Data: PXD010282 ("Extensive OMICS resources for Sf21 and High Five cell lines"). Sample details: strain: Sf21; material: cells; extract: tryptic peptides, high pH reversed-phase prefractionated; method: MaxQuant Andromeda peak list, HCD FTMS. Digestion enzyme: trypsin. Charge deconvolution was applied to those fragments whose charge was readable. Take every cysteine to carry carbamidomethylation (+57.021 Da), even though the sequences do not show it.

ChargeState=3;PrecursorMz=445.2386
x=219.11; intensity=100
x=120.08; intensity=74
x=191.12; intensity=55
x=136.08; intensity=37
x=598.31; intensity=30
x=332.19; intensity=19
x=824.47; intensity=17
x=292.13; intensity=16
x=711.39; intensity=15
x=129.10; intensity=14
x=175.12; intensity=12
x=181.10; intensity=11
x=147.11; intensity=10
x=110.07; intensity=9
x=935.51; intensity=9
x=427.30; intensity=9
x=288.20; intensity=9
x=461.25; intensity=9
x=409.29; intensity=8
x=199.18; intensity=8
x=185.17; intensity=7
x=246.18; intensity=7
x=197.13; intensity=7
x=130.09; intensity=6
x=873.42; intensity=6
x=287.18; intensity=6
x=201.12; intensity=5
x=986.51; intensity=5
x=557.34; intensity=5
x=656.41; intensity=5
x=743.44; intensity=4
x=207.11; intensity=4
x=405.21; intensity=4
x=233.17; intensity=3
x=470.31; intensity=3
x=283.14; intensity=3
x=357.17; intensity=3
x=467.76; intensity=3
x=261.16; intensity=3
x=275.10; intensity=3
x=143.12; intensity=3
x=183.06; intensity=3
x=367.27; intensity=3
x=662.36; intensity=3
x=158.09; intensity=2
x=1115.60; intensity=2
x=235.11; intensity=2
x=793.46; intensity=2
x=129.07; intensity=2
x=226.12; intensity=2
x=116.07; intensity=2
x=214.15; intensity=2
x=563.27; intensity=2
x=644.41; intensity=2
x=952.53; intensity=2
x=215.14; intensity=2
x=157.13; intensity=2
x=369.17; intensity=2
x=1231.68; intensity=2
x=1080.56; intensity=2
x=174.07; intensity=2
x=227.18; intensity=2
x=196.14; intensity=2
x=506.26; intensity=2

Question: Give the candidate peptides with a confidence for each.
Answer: AFYQLIHQGTR (prob. 99%)

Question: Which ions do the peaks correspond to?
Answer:
mz,ion
219.11,b2
120.08,imm(F)
191.12,a2
136.08,imm(Y)
598.31,y5
824.47,y7
292.13,internal YQ
711.39,y6
175.12,y1
110.07,imm(H)
935.51,y8-NH3
461.25,y4
199.18,internal LI-CO
405.21,internal YQL
467.76,y8-H2O^2
158.09,y1-NH3
1115.60,y9
952.53,y8
227.18,internal LI

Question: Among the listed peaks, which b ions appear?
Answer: b2.